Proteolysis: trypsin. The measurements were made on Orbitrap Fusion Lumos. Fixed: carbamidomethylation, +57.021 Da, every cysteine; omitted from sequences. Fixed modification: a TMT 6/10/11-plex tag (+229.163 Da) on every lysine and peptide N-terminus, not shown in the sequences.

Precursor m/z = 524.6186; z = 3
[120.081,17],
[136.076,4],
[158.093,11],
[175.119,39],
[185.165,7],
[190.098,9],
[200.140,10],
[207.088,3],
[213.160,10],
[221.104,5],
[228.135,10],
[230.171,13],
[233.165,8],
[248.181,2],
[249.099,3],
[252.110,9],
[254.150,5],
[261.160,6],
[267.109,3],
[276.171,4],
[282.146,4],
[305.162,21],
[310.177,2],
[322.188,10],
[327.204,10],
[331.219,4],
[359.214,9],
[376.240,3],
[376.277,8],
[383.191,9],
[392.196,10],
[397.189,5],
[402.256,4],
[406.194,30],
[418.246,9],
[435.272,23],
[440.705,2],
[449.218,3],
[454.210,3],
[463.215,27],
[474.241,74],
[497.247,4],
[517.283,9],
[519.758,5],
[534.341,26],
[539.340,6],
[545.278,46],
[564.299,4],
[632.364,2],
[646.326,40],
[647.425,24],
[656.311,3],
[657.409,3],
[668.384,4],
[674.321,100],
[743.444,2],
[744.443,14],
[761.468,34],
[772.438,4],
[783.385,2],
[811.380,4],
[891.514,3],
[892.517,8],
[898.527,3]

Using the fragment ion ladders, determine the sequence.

Precursor (3+) at m/z 524.6186: neutral mass 1570.834 Da.

Starting from water plus a proton (19.018), the y series reads from the C-terminus:
y1 175.119: +156.101 = R
y2 322.188: +147.069 = F
y3 435.272: +113.084 = L/I
y4 534.341: +99.069 = V
y5 647.425: +113.084 = L/I
y6 761.468: +114.043 = N
y7 898.527: +137.059 = H
What is left from the last y ion to MH+: 673.31 = residues left unassigned

The b ions, taken from the N-terminus, build up from a proton (1.007):
b1 359.214: +358.207 = E with the terminal +229.16
b2 474.241: +115.027 = D
b3 545.278: +71.037 = A
b4 674.321: +129.043 = E
b5 811.380: +137.059 = H

matched_peptide = EDAEHNLVLFR; calculated_mass = 1570.831 Da. Caveat: nothing in these steps tells L from I.

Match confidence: 0.99
Fragment annotation: {"b4": 674.321, "b2": 474.241, "b3": 545.278, "a4": 646.326, "y1": 175.119, "y6": 761.468, "b5^2+": 406.194, "b6^2+": 463.215, "y4": 534.341, "y5": 647.425, "y3": 435.272, "y2-17": 305.162, "F immonium": 120.081, "y6-17": 744.443, "cleaved tag": 230.171, "y1-17": 158.093, "NLV internal": 327.204, "NL-28 internal": 200.140, "NL internal": 228.135, "y2": 322.188, "LV internal": 213.160, "b1": 359.214, "a3": 517.283, "y3-17": 418.246, "HN internal": 252.110, "LF-28 internal": 233.165, "LV-28 internal": 185.165, "LF internal": 261.160, "b7^2+": 519.758, "b5-18^2+": 397.189, "b5": 811.380, "a1": 331.219, "EH-18 internal": 249.099, "y7": 898.527, "b4-18": 656.311, "EH internal": 267.109, "b6-18^2+": 454.210, "a5": 783.385}